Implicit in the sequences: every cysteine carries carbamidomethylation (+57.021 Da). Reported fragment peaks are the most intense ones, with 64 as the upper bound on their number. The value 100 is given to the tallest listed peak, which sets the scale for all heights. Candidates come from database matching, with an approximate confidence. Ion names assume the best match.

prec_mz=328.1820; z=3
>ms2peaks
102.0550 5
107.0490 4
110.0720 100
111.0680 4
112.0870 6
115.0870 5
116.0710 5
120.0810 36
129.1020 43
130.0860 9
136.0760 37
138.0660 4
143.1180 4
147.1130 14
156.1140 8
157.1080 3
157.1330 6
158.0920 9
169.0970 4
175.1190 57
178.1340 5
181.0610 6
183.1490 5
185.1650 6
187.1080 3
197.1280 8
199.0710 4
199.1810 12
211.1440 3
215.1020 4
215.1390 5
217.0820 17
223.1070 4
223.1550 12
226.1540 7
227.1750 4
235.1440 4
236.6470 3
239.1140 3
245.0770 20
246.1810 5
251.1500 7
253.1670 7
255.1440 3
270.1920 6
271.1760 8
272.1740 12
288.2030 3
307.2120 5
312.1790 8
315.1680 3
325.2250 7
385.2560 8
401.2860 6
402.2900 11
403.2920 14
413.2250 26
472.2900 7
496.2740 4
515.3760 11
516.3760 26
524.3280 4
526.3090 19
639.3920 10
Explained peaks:
102.06	imm E
110.07	imm H
112.09	imm R-NH3
157.11	y1-H2O+
158.09	y1-NH3+
175.12	y1+
187.11	a2+
215.10	b2+
255.14	y4-NH3++
312.18	y2+
413.23	y3+
526.31	y4+
639.39	y5+
Proposed peptides:
1. VDELITHR [99%]
Chemical formula: C42H71N13O14; Calculated mass: 981.5243 Da; Error: -0.2 ppm; Matched intensity: 35%; Bonds covered: 6 of 7; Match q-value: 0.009; Protein match: S-(hydroxymethyl)glutathione dehydrogenase (NCU06652, Q1K6M8); Position in protein: 347-354; Order taken from the database: V1-D2

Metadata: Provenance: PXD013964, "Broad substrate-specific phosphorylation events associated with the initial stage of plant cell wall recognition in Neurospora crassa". The sample is from Neurospora crassa. Recorded for this sample: strain: FGSC 2489; genotype: wild type; medium: Vogel's salts, pre-grown on 2% sucrose; treatment: glucomannodextrins; dose: 2 mM; time: 2 minute. The proteins underwent trypsin digestion. The instrument was Q Exactive.